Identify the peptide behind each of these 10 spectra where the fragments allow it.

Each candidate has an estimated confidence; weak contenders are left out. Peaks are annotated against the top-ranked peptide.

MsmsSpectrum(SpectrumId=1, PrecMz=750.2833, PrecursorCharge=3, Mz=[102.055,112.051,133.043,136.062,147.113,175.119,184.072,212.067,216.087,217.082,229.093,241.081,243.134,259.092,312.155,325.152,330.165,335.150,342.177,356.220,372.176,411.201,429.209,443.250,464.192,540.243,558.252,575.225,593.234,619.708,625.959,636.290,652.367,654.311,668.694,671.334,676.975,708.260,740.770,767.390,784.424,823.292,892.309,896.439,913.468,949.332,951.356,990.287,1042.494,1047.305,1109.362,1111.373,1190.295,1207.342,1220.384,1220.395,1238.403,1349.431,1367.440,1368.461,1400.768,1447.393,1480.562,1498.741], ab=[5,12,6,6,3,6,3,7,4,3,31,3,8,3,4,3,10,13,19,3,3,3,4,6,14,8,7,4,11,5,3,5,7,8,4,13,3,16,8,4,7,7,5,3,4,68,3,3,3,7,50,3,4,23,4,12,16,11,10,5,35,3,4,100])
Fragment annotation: 949.332 y8-H3PO4; 1109.362 y9-H3PO4; 229.093 b2; 1207.342 y9; 342.177 b3; 708.260 y5; 1238.403 y10-H3PO4; 464.192 y3; 671.334 b6; 335.150 y2; 593.234 y4; 330.165 int LSE; 1367.440 y11-H3PO4; 540.243 b5-H2O; 654.311 b6-NH3; 740.770 y12-H3PO4++; 243.134 int EI; 1047.305 y8; 558.252 b5; 212.067 b2-NH3; 784.424 b7; 823.292 y6; 175.119 y1; 133.043 immonium C(cam); 443.250 int LSEI; 619.708 y10-H3PO4++; 102.055 immonium E; 892.309 y7-H3PO4; 913.468 b8; 312.155 int LSE-H2O; 767.390 b7-NH3; 668.694 y10++; 429.209 b4; 575.225 y4-H2O; 217.082 int SE; 896.439 b8-NH3; 990.287 y7; 325.152 b3-NH3; 241.081 int EE-H2O; 259.092 int EE; 372.176 int LEE; 356.220 int EIL; 411.201 b4-H2O
Matches:
#1 NNLSEILEEC[Carbamidomethyl]GS[Phospho]DDEEC[Carbamidomethyl]R, very strong
PTMs: carbamidomethylation on C10, phosphorylation on S12 and carbamidomethylation on C17
Share of listed intensity explained: 66%
Backbone bonds with an ion: 16 of 17
Order not fixed by the main ion series: none

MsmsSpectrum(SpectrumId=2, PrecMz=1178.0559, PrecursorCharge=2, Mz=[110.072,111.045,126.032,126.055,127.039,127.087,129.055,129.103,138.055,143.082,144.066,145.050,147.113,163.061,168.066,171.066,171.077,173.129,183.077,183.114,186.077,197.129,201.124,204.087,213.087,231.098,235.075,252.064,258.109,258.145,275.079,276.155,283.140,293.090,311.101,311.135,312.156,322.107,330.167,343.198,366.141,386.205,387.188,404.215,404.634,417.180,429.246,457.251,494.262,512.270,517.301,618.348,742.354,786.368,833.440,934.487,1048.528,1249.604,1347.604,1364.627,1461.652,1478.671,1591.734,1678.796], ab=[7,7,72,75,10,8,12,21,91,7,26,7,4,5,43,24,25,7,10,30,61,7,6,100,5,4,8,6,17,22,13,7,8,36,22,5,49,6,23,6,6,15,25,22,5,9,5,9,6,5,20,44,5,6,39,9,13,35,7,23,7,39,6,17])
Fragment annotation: 312.156 b3-H2O; 618.348 y5; 1478.671 y13; 833.440 y7; 1249.604 y11; 183.114 b2-H2O; 387.188 y3-NH3; 1364.627 y12; 330.167 b3; 258.145 y2-H2O; 404.215 y3; 129.103 y1-H2O; 517.301 y4; 1678.796 y15; 386.205 y3-H2O; 1048.528 y9; 934.487 y8; 1461.652 y13-NH3; 276.155 y2; 173.129 a2; 1347.604 y12-NH3; 201.124 b2; 343.198 int QTL; 322.107 int SM[Oxidation]S; 512.270 b5-H2O; 147.113 y1
Matches:
#1 VTELSM[Oxidation]SLNDSNNTSQTLQEK, very strong
PTMs: oxidation on M6
Share of listed intensity explained: 39%
Backbone bonds with an ion: 14 of 20
Order not fixed by the main ion series: V1-T2, L4-M6, S7-L8, S11-N12, S15-Q16

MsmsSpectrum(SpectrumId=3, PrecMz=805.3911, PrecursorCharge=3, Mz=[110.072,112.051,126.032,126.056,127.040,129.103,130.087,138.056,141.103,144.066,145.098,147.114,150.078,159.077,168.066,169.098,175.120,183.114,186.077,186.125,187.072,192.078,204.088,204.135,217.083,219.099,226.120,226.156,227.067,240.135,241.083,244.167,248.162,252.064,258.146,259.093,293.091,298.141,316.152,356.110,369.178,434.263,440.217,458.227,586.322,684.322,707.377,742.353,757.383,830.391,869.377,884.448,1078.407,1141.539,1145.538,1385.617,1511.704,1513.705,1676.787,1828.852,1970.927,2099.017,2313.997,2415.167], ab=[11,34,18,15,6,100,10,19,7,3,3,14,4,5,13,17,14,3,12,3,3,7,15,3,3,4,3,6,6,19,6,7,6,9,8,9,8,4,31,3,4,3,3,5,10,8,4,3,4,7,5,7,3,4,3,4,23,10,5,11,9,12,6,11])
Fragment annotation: nothing assigned
Matches: not identified

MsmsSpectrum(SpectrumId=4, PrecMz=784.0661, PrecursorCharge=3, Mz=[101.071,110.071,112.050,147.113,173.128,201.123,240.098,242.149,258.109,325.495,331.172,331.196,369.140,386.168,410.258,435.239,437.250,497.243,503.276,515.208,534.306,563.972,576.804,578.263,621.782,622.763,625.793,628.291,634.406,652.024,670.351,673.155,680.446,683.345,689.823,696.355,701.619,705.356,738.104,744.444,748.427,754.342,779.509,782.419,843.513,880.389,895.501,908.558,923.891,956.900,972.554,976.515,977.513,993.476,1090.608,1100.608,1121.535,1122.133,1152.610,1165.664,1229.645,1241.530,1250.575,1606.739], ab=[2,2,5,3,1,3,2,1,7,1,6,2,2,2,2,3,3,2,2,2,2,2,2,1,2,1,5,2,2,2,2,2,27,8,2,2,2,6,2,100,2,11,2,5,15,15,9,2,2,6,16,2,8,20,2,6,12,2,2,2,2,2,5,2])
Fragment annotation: 744.444 y6; 680.446 y6-CH4SO; 993.476 b9; 972.554 y8; 880.389 b8; 843.513 y7; 1121.535 b10; 754.342 b13++; 895.501 b9-H3PO4; 683.345 b7-H3PO4; 258.109 int QE; 331.172 b3; 1100.608 y9; 705.356 b13-H3PO4++; 1250.575 b11; 625.793 b11++; 782.419 b8-H3PO4; 435.239 y3; 779.509 y7-CH4SO; 689.823 b12++; 908.558 y8-CH4SO; 1229.645 y10; 1606.739 b14; 534.306 y4; 515.208 int QEQE; 240.098 int QE-H2O; 386.168 int QEQ; 497.243 b9++; 101.071 immonium Q; 576.804 b11-H3PO4++; 670.351 y11-H2O++; 1165.664 y10-CH4SO; 1152.610 b11-H3PO4; 242.149 int IQ
Matches:
#1 SSRPSS[Phospho]VVIQEQEVPLVIM[Oxidation]R, weak
#2 SSRPS[Phospho]SVVIQEQEVPLVIM[Oxidation]R, weak
The peaks do not settle the modification site.

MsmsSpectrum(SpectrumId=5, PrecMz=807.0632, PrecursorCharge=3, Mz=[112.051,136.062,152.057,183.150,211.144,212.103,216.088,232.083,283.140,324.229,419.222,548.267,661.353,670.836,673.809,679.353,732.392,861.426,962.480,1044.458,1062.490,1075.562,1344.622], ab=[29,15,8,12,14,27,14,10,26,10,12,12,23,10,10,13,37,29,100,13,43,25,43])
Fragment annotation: 962.480 y9; 1344.622 b13; 1062.490 b10; 732.392 y7; 861.426 y8; 212.103 int NP; 283.140 int PNA; 1075.562 y10; 661.353 y6; 211.144 b2; 679.353 y13++; 183.150 a2; 548.267 y5; 419.222 y4; 670.836 y13-NH3++; 324.229 b3
Matches:
#1 PILTGTS[Phospho]PTNPNALTEALENASK, moderate
#2 PILTGT[Phospho]SPTNPNALTEALENASK, very weak
#3 PILT[Phospho]GTSPTNPNALTEALENASK, very weak
The peaks do not settle the modification site.

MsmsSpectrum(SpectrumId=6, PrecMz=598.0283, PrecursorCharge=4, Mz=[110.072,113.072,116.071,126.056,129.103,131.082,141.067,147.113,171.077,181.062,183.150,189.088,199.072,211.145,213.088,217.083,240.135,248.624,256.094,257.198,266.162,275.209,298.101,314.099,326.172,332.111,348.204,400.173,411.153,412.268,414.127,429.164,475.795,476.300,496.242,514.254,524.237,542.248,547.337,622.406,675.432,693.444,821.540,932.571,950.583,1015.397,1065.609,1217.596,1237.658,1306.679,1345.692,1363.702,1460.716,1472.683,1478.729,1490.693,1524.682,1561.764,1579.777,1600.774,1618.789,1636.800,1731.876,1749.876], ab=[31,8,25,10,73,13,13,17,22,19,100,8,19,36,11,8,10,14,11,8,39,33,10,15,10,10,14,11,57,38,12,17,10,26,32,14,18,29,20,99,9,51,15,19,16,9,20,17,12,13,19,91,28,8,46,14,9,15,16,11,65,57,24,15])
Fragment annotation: 183.150 int PI-CO; 622.406 y5; 1363.702 y13-H3PO4; 129.103 y1-H2O; 1636.800 y16-H3PO4; 411.153 b4-H2O; 693.444 y6; 1478.729 y14-H3PO4; 266.162 int HK; 412.268 y3; 211.145 int PI; 275.209 y2; 110.072 immonium H; 542.248 b5; 476.300 int PLHK; 1065.609 y9; 199.072 b2-H2O; 932.571 y8-H2O; 524.237 b5-H2O; 147.113 y1; 429.164 b4; 1579.777 y15-H3PO4; 950.583 y8; 314.099 b3-H2O; 1749.876 y17-H3PO4; 821.540 y7; 514.254 a5; 348.204 int PLH; 1306.679 y12-H3PO4; 1237.658 y11; 213.088 int DP; 332.111 b3; 326.172 int DPI; 475.795 y8++; 257.198 y2-H2O; 217.083 b2; 189.088 a2
Matches:
#1 ESDPILGTDGS[Phospho]GDDEKAPLHKK, moderate
#2 ESDPILGT[Phospho]DGSGDDEKAPLHKK, very weak
The peaks do not settle the modification site.

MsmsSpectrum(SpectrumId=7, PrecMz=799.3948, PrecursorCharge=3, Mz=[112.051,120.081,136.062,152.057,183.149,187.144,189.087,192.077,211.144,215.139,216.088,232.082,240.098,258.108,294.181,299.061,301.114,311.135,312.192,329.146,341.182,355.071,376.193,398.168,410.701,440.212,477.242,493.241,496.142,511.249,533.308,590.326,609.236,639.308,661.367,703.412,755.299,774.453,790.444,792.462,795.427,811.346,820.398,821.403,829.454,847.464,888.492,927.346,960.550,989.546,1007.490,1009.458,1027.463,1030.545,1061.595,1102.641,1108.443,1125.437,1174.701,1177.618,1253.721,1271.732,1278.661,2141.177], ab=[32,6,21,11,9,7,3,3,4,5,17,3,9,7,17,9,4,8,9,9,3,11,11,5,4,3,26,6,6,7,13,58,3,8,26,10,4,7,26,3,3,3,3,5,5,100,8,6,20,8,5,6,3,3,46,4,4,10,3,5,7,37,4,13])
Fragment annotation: 847.464 y8; 590.326 y5; 1061.595 y10; 1271.732 y12; 790.444 y7; 477.242 y4; 960.550 y9; 294.181 int TPI-H2O; 376.193 y3; 703.412 y6; 1125.437 b11; 329.146 b4-H3PO4; 312.192 int TPI; 183.149 int PI-CO; 258.108 b3-H3PO4; 1253.721 y12-H2O; 187.144 int IT-CO; 927.346 b9; 496.142 b5-H2O; 215.139 int IT; 829.454 y8-H2O; 398.168 int QGDP; 211.144 int PI; 301.114 int QGD; 755.299 b7; 189.087 b2; 1027.463 b11-H3PO4
Matches:
#1 STS[Phospho]ASIQGDPTPITLGSIITSNR, moderate
#2 STSAS[Phospho]IQGDPTPITLGSIITSNR, very weak
#3 S[Phospho]TSASIQGDPTPITLGSIITSNR, very weak
The peaks do not settle the modification site.

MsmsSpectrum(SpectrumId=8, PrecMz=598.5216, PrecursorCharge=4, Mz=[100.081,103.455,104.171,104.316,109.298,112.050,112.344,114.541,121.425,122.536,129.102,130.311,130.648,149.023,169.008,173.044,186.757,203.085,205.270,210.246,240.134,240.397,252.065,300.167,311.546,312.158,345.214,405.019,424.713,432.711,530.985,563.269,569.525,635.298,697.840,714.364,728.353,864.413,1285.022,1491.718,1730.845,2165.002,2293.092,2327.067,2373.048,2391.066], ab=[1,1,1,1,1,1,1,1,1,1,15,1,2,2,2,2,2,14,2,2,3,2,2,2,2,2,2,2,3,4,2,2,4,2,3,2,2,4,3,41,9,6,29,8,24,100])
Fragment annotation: 2391.066 precursor; 1491.718 y14; 129.102 y1-H2O; 1730.845 y16-H2O; 2165.002 y20-H3PO4; 432.711 y8++; 864.413 y8; 697.840 y13++; 635.298 y6-NH3
Matches:
#1 KTS[Phospho]MDEKPAMEAKPDVTM[Oxidation]GTK, very weak
#2 KT[Phospho]SMDEKPAMEAKPDVTM[Oxidation]GTK, very weak
The peaks do not settle the modification site.

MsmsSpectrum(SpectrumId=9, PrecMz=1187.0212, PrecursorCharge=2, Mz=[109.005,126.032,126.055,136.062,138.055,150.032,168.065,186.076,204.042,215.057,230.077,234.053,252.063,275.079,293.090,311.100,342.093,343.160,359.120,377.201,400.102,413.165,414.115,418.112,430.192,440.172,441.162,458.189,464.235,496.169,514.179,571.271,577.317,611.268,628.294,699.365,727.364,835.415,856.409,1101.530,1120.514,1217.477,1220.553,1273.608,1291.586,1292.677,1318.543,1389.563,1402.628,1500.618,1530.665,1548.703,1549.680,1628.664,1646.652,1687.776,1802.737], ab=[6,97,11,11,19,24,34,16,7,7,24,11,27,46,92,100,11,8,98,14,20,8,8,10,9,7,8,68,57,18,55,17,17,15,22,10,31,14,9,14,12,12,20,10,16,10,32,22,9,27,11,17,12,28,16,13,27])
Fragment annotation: 359.120 b3; 458.189 b4; 464.235 y4; 1318.543 y11; 727.364 b7; 1628.664 y14-H2O; 1500.618 y13-NH3; 1802.737 y16; 230.077 b2; 1389.563 y12; 628.294 b6; 1220.553 y11-H3PO4; 1548.703 y14-H3PO4; 571.271 b5; 577.317 y5; 1291.586 y12-H3PO4; 1646.652 y14; 611.268 b6-NH3; 835.415 y7; 377.201 y3; 1217.477 y10; 1120.514 y20-H2O++; 342.093 b3-NH3; 699.365 a7; 856.409 b8; 430.192 a4; 441.162 b4-NH3; 343.160 int NEV; 440.172 b4-H2O
Matches:
#1 DNEVLGVEQATSS[Phospho]QEELSTEK, moderate
#2 DNEVLGVEQATS[Phospho]SQEELSTEK, very weak
The peaks do not settle the modification site.

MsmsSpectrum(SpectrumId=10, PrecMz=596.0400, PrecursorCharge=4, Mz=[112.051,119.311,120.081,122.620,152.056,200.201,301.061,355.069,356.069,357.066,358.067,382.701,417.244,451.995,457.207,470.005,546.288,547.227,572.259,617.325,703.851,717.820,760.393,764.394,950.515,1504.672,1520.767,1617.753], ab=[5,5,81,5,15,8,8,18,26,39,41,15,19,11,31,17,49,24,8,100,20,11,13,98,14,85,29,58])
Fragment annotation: 617.325 y6; 764.394 y7; 1504.672 b15; 120.081 immonium F; 1617.753 b16; 546.288 y5; 457.207 b5-H3PO4; 703.851 b15-H3PO4++; 417.244 y4; 382.701 y7++; 760.393 y15++
Matches:
#1 SDKGS[Phospho]PPIADKDAAALFAEAQAK, moderate
#2 S[Phospho]DKGSPPIADKDAAALFAEAQAK, very weak
The peaks do not settle the modification site.

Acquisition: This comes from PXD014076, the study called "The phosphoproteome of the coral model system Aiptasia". Sampled organism(s): Exaiptasia diaphana. The proteins underwent trypsin digestion. Multiply charged fragments may be listed at their singly charged m/z, since the data were charge-deconvoluted.